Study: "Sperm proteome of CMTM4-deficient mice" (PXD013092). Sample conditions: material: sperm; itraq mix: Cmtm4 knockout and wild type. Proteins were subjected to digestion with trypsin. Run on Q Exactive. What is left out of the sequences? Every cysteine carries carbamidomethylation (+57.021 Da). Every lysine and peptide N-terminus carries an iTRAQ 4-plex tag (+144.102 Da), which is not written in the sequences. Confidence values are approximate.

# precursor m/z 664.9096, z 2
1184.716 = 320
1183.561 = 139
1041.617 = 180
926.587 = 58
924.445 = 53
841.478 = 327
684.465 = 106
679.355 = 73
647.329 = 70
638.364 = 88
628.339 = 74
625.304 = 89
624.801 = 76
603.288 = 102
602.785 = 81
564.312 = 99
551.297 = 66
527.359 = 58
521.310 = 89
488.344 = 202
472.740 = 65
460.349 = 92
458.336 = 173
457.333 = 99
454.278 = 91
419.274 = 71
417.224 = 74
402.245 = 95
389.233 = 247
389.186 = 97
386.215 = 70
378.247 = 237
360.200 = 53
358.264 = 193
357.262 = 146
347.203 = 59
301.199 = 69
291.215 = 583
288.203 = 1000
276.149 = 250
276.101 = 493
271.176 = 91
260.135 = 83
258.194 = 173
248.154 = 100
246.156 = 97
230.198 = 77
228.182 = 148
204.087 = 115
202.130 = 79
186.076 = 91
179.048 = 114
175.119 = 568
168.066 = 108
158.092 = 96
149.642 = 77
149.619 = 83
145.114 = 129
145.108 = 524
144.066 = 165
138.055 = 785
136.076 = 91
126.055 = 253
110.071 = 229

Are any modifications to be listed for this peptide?
Nope.

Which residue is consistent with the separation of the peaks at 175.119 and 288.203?
That is a gap of 113.084, so it matches leucine or isoleucine (L/I) (residue mass 113.084).

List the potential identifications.
  AKPVLEDLR 98%

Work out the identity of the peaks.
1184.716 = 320 [?]
1183.561 = 139 [?]
1041.617 = 180 [b7]
926.587 = 58 [b6]
924.445 = 53 [?]
841.478 = 327 [y7]
684.465 = 106 [b4]
679.355 = 73 [?]
647.329 = 70 [?]
638.364 = 88 [?]
628.339 = 74 [?]
625.304 = 89 [?]
624.801 = 76 [?]
603.288 = 102 [?]
602.785 = 81 [?]
564.312 = 99 [?]
551.297 = 66 [?]
527.359 = 58 [?]
521.310 = 89 [b7²⁺]
488.344 = 202 [b2]
472.740 = 65 [?]
460.349 = 92 [a2]
458.336 = 173 [?]
457.333 = 99 [?]
454.278 = 91 [?]
419.274 = 71 [?]
417.224 = 74 [?]
402.245 = 95 [?]
389.233 = 247 [?]
389.186 = 97 [?]
386.215 = 70 [?]
378.247 = 237 [?]
360.200 = 53 [?]
358.264 = 193 [?]
357.262 = 146 [?]
347.203 = 59 [?]
301.199 = 69 [?]
291.215 = 583 [?]
288.203 = 1000 [y2]
276.149 = 250 [?]
276.101 = 493 [?]
271.176 = 91 [y2-NH3]
260.135 = 83 [?]
258.194 = 173 [?]
248.154 = 100 [?]
246.156 = 97 [?]
230.198 = 77 [?]
228.182 = 148 [?]
204.087 = 115 [?]
202.130 = 79 [?]
186.076 = 91 [?]
179.048 = 114 [?]
175.119 = 568 [y1]
168.066 = 108 [?]
158.092 = 96 [y1-NH3]
149.642 = 77 [?]
149.619 = 83 [?]
145.114 = 129 [?]
145.108 = 524 [cleaved tag]
144.066 = 165 [?]
138.055 = 785 [?]
136.076 = 91 [?]
126.055 = 253 [?]
110.071 = 229 [?]

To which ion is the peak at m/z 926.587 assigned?
The peak at m/z 926.587 is assigned to b6, which represents the first 6 residues (AKPVLE), charge 1+.

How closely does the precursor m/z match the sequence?
That is an error of -1.6 ppm, since the calculated m/z is 664.9106.